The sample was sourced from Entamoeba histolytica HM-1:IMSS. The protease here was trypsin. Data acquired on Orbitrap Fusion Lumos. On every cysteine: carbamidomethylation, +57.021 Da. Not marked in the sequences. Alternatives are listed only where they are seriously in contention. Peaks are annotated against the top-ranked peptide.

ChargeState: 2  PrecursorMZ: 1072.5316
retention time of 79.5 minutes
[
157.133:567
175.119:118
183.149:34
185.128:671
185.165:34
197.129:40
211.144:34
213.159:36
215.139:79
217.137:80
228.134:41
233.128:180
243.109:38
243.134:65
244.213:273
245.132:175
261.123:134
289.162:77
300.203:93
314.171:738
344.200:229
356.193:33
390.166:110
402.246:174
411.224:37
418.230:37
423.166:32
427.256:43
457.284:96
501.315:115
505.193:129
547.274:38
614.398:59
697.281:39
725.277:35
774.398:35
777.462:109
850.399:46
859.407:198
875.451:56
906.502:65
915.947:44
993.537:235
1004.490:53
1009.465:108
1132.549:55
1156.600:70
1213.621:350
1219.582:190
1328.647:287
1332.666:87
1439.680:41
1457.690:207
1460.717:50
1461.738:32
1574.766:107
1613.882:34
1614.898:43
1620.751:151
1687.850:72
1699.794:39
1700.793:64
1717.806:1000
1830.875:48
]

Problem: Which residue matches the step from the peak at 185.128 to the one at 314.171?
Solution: Difference 129.043, in line with glutamate (E) (residue mass 129.043).

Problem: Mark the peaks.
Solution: 175.119 [y1], 289.162 [y2], 402.246 [y3], 501.315 [y4], 614.398 [y5], 777.462 [y6], 906.502 [y7], 993.537 [y8], 1156.600 [y9], 1213.621 [y10], 1328.647 [y11], 1457.690 [y12], 1620.751 [y13], 1717.806 [y14], 859.407 [y14²⁺], 1830.875 [y15], 915.947 [y15²⁺], 185.128 [b2], 314.171 [b3], 427.256 [b4], 1439.680 [y12-H2O], 1699.794 [y14-H2O], 1700.793 [y14-NH3], 850.399 [y14-H2O²⁺], 157.133 [a2], 183.149 [internal LP-CO], 185.165 [internal LV-CO], 211.144 [internal LP], 213.159 [internal LV], 215.139 [internal IE-CO], 228.134 [internal LN], 233.128 [internal PY-CO], 243.134 [internal IE], 261.123 [internal PY], 390.166 [internal PYE], 505.193 [internal PYED], 725.277 [internal PYEDGY]

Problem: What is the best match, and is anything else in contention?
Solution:
* AIELPYEDGYSEYLVLNR	very high, 99%
Probable second peptide in the scan: MLVILNQLSQETNLEEAAK (2+, m/z 1072.57): 245.132 [b2], 344.200 [b3], 418.230 [y4], 457.284 [b4], 547.274 [y5], 774.398 [y7], 875.451 [y8], 1004.490 [y9], 1132.549 [y10], 1219.582 [y11], 1332.666 [y12], 1460.717 [y13], 1574.766 [y14], 1687.850 [y15]